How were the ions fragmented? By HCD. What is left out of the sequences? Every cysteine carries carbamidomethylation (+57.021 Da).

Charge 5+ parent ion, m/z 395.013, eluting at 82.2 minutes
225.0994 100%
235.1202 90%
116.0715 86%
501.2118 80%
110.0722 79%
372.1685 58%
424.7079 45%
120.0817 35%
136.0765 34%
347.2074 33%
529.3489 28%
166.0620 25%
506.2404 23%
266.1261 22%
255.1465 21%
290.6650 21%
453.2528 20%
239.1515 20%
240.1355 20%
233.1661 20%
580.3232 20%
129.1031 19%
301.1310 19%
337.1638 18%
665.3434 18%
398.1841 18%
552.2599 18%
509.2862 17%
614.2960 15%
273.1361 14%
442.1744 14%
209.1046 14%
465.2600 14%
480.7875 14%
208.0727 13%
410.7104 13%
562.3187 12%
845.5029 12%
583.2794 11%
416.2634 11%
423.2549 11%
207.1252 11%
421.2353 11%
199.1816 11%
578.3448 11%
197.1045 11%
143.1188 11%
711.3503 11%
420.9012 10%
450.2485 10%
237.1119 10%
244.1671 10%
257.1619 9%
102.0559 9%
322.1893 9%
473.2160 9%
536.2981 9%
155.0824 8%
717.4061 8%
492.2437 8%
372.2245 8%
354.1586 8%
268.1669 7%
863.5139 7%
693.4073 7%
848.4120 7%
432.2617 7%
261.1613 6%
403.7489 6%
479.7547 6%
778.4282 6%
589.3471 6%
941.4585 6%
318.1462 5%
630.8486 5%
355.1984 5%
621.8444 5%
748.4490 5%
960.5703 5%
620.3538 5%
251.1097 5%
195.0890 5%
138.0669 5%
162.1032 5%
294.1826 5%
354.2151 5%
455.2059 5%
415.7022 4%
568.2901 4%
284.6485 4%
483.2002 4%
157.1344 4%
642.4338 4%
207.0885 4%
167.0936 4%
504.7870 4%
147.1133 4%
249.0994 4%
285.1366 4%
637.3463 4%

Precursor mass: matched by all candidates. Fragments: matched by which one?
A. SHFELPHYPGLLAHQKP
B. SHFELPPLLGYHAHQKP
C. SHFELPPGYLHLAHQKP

A - SHFELPHYPGLLAHQKP. For the b and y ions, the match counts are 28 for A, 16 for B and 18 for C.

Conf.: almost certain, 99%
Interpreted peaks:
- imm E, 102.0559
- imm H, 110.0722
- y1, 116.0715
- imm F, 120.0817
- imm Y, 136.0765
- int PG, 155.0824
- a2, 197.1045
- b2-H2O, 207.0885
- int PH-CO, 207.1252
- int AH, 209.1046
- b2, 225.0994
- int PH, 235.1202
- y2, 244.1671
- b4++, 251.1097
- y4++, 255.1465
- int QK, 257.1619
- int HQ, 266.1261
- int PGL, 268.1669
- int HY-CO, 273.1361
- int HF, 285.1366
- y5++, 290.6650
- int HY, 301.1310
- int YPG, 318.1462
- int LAH, 322.1893
- int AHQ, 337.1638
- y6++, 347.2074
- b3-H2O, 354.1586
- y3-H2O, 354.2151
- y3-NH3, 355.1984
- b3, 372.1685
- y3, 372.2245
- int PHY, 398.1841
- y7++, 403.7489
- b7-H2O++, 415.7022
- y11+++, 420.9012
- y11+++ iso1, 421.2353
- b7++, 424.7079
- y8++, 432.2617
- int LAHQ, 450.2485
- y12+++, 453.2528
- int HYPG, 455.2059
- int AHQK, 465.2600
- a4, 473.2160
- y9++, 480.7875
- b4-H2O, 483.2002
- b4, 501.2118
- b8++, 506.2404
- y4, 509.2862
- int PHYPG, 552.2599
- y10++, 562.3187
- y5, 580.3232
- b10++, 583.2794
- int PGLLAH, 589.3471
- b5, 614.2960
- y11++, 630.8486
- int PHYPGL, 665.3434
- y6, 693.4073
- b6, 711.3503
- b7, 848.4120
- y8, 863.5139
- y9, 960.5703